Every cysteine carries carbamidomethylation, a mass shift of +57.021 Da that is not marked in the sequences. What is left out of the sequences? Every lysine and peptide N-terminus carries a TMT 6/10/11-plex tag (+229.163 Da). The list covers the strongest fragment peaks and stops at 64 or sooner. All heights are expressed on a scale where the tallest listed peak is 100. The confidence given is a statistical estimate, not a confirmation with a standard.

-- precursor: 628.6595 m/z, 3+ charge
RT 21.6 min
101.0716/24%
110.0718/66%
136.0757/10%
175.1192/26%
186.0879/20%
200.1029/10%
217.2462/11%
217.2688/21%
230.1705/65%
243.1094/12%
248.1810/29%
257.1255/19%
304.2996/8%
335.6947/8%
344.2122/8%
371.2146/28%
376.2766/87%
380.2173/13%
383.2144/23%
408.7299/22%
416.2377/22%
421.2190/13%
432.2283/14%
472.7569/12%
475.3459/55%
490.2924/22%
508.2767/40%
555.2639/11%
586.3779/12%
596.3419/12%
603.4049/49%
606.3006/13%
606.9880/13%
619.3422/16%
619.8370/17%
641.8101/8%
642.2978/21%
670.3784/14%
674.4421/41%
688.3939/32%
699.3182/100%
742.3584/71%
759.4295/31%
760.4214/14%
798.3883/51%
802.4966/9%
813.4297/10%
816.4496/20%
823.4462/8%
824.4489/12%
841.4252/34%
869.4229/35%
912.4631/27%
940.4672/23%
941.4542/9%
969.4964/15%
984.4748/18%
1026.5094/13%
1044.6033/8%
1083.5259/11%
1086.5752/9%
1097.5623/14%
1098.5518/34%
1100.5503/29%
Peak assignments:
175.1192,y1 +R
383.2144,y3 +AH
555.2639,y5 +GD
642.2978,y6 +S
699.3182,y7 +G
798.3883,y8 +V
869.4229,y9 +A
940.4672,y10 +A
490.2924,b2 +M(ox)L
688.3939,b4 +PT
759.4295,b5 +A
816.4496,b6 +G
1086.5752,b9 +QAA
670.3784,b4-18
257.1255,internal-AGQ
101.0716,imm(Q)
110.0718,imm(H)
230.1705,cleaved tag
Peptide call: M(ox)LPTAGQAAVGSGDAHR
Confidence: 0.99
PTMs: oxidation on M1
Precursor error: +2.4 ppm
Bonds covered: 12 of 16
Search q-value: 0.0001
Protein's organism: Rattus norvegicus
Precursor neutral mass: 1882.957 Da
Residues the ladder does not order: M1-L2, P3-T4, G13-D14, A15-H16

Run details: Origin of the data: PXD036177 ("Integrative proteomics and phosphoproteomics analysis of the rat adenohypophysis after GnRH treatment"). Biological source: Rattus norvegicus. The sample: material: adenohypophysis; multiplexed conditions: negative control and GnRH (gonadorelin) treated. The proteins underwent trypsin digestion. Fragmentation was carried out by HCD, with Q Exactive HF as the instrument.